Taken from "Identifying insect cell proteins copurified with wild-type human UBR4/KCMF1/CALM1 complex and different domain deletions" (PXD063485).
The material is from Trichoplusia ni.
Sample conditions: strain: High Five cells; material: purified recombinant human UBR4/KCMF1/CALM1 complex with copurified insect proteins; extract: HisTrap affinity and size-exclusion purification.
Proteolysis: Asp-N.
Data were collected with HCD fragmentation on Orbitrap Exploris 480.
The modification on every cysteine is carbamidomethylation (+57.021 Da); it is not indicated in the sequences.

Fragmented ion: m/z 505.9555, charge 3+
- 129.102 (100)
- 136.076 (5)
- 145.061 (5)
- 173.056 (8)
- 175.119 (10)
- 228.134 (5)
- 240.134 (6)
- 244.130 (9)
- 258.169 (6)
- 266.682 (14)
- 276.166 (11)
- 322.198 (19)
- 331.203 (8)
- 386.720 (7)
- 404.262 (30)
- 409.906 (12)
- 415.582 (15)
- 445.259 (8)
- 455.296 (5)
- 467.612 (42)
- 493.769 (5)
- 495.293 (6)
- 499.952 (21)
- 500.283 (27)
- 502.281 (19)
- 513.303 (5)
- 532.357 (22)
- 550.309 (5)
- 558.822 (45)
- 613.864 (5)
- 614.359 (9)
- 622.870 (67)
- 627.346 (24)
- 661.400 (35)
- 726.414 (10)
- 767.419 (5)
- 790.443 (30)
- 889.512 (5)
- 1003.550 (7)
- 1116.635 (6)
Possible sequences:
- DGVKLNVEEKKTR (prob. 99%)
PTMs: none
Calculated mass: 1514.8417 Da
Mass error: +2.0 ppm
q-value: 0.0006
From protein: Ras GTPase-activating protein-binding protein 2 (LOC113493164, A0A7E5VES6)
Neutral mass: 1514.845 Da
Residues whose order the peaks leave open: none
Fragment assignments: 145.061 = a2 | 173.056 = b2 | 175.119 = y1 | 228.134 = int LN | 244.130 = a3 | 258.169 = y4-NH3++ | 266.682 = y4++ | 276.166 = y2 | 322.198 = y5-H2O++ | 331.203 = y5++ | 386.720 = y6-H2O++ | 404.262 = y3 | 415.582 = y10+++ | 445.259 = y7++ | 455.296 = int VKLN | 467.612 = y12+++ | 493.769 = y8-NH3++ | 495.293 = b5-H2O | 499.952 = precursor-H2O+++ | 500.283 = precursor-NH3+++ | 502.281 = y8++ | 513.303 = b5 | 532.357 = y4 | 550.309 = y9-NH3++ | 558.822 = y9++ | 613.864 = y10-H2O++ | 614.359 = y10-NH3++ | 622.870 = y10++ | 627.346 = b6 | 661.400 = y5 | 726.414 = b7 | 790.443 = y6 | 889.512 = y7 | 1003.550 = y8 | 1116.635 = y9